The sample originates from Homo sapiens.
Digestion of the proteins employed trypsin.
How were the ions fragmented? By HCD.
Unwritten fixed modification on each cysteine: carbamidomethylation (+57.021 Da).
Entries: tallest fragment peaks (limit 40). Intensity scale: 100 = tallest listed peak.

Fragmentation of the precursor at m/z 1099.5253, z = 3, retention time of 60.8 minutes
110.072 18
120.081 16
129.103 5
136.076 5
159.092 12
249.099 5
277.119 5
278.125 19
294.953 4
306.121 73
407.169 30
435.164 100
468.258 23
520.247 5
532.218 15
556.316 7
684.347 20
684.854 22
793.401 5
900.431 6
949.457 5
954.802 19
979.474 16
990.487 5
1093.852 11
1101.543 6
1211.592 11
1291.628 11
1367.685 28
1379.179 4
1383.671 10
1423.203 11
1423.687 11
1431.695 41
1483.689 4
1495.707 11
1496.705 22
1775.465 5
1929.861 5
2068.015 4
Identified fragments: imm. H at 110.072, imm. F at 120.081, y(1)-H2O at 129.103, imm. Y at 136.076, imm. W at 159.092, a(3) at 278.125, b(3) at 306.121, a(4) at 407.169, b(4) at 435.164, y(4) at 468.258, b(5) at 532.218, int(PPTFI) at 556.316, y(11)++ at 684.347, y(11)++ M+1 at 684.854, y(7) at 793.401, y(8) at 979.474, prec-NH3+++ at 1093.852, y(11) at 1367.685, y(23)-NH3++ at 1423.203, y(23)++ at 1431.695, b(16) at 1929.861
Candidate: (pyro)-QGHEPPTFIGWFFTWDPYKWTSHPSHK
Match confidence: highly likely
Also possible: none in contention
Modifications: cyclisation to pyroglutamate on the N-terminus
Formula: C161H206N38O39
Cleavages seen: 7 of 26
Protein: Villin-like protein (VILL, O15195)
Location: 691-717
Organism: Homo sapiens
Observed mass: 3295.554 Da
Order not shown by the fragments: Q1-H3, P6-D16, P17-K19, T21-H23, P24-K27